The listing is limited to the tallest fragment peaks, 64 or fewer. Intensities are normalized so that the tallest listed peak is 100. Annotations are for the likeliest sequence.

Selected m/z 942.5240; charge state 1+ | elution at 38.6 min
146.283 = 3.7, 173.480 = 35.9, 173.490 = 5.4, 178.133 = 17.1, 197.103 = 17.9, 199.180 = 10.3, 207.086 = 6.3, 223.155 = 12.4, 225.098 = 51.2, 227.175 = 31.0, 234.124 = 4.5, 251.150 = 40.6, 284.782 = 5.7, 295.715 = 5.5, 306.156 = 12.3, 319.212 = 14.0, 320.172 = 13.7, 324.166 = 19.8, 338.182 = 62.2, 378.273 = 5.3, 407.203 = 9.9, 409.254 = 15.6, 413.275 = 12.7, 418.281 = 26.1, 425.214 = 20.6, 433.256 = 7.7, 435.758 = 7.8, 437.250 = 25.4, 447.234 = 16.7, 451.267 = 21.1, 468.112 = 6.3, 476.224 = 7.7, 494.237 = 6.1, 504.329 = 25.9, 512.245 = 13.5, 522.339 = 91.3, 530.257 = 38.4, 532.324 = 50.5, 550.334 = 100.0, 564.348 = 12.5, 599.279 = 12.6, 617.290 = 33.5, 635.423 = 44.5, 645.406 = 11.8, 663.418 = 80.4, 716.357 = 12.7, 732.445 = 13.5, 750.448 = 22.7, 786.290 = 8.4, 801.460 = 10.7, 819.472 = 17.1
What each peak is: 530.26 y5+; 617.29 y6+; 716.36 y7+; 227.18 b2+; 413.28 b4+; 550.33 b5+; 663.42 b6+; 750.45 b7+; 512.25 y5-H2O+; 599.28 y6-H2O+; 532.32 b5-H2O+; 645.41 b6-H2O+; 732.45 b7-H2O+; 819.47 b8-H2O+; 199.18 a2+; 522.34 a5+; 635.42 a6+; 306.16 int. VSH-H2O; 320.17 int. SHL-H2O; 324.17 int. VSH; 338.18 int. SHL; 425.21 int. SHLS; 437.25 int. LVSH
Interpretation: LLVSHLSSS
Certainty: 0.99
Modifications: none | Calculated monoisotopic mass: 941.5182 Da | Bond coverage: 6 of 8 | Measured neutral mass: 941.517 Da

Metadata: Biological source: Homo sapiens. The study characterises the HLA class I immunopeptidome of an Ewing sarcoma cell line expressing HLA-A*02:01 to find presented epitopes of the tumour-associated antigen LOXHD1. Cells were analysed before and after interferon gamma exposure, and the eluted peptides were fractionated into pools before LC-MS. Conditions of this sample: run type: fraction series; strain: SK-N-MC expressing HLA-A*02:01; material: cells; health: Ewing sarcoma; treatment: untreated; extract: HLA class I peptides (bb7.2 immunoprecipitation); fraction: 5. Digestion enzyme: none used. What were the spectra measured on? Orbitrap Fusion.